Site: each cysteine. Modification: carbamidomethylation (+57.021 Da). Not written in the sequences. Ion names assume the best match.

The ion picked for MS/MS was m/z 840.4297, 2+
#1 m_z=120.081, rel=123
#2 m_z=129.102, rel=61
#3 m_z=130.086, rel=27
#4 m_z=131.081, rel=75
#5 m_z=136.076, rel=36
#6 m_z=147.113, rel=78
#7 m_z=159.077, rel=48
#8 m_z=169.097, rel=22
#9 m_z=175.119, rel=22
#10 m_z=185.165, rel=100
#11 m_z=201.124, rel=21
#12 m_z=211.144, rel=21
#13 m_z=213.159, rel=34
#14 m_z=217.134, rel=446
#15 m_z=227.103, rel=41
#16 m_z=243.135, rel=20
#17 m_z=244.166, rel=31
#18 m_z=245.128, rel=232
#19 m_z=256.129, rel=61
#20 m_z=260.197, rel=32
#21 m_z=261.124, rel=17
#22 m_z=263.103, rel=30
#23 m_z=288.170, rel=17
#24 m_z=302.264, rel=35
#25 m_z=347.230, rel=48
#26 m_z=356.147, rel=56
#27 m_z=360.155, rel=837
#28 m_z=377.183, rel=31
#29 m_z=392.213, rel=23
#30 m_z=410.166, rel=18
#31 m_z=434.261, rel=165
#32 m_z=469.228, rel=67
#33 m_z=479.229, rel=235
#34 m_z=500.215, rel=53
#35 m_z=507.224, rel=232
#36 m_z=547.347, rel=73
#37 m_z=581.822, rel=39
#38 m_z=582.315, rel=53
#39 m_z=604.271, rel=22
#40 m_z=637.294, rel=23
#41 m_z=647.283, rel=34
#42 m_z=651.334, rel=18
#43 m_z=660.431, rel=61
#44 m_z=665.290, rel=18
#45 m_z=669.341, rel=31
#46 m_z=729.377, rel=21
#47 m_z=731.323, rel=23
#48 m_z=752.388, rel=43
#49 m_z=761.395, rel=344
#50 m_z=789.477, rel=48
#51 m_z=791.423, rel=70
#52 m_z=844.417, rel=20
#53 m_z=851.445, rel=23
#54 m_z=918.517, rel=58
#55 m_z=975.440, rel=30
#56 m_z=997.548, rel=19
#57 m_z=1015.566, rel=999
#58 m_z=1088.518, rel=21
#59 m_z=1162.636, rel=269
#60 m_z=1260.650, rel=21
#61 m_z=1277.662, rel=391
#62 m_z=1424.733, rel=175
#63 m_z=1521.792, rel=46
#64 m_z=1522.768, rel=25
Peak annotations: F immonium at 120.081 | y1-H2O at 129.102 | y1-NH3 at 130.086 | a2 at 131.081 | y1 at 147.113 | b2 at 159.077 | int AP at 169.097 | int IS at 201.124 | int PF-CO at 217.134 | int PE at 227.103 | int EL at 243.135 | int PF at 245.128 | b3 at 256.129 | y2 at 260.197 | int FD at 263.103 | y3 at 347.230 | int PEE at 356.147 | int PFD at 360.155 | y4 at 434.261 | int PEEL at 469.228 | b5-H2O at 500.215 | int PFDF at 507.224 | y5 at 547.347 | y10++ at 581.822 | int PEELI at 582.315 | b6-H2O at 647.283 | y6 at 660.431 | b6 at 665.290 | int PEELIS at 669.341 | y13-H2O++ at 752.388 | y13++ at 761.395 | y7 at 789.477 | y8 at 918.517 | y9-H2O at 997.548 | y9 at 1015.566 | y10 at 1162.636 | y11 at 1277.662 | y12 at 1424.733 | y13 at 1521.792
Putative peptide: SAPFDFPEELISSLK
P(correct): 0.99
Lower-ranked matches: n/a
Modifications: none | Matched intensity: 85% | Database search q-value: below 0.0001 | Protein: Haloacid dehalogenase-like hydrolase (Esi_0100_0020, D8LC90) | Residues: 303-317 | Measured neutral mass: 1678.845 Da | Stretches of unproven order: S1-A2

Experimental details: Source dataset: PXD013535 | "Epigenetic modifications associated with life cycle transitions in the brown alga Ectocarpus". Organism of origin: Ectocarpus siliculosus. Conditions of this sample: strain: Ec32; material: histones from isolated nuclei; extract: acid-extracted histones, SDS-PAGE gel band, protease digest. Digestion: trypsin. The instrument in this experiment was Q Exactive HF-X; ions were fragmented by HCD.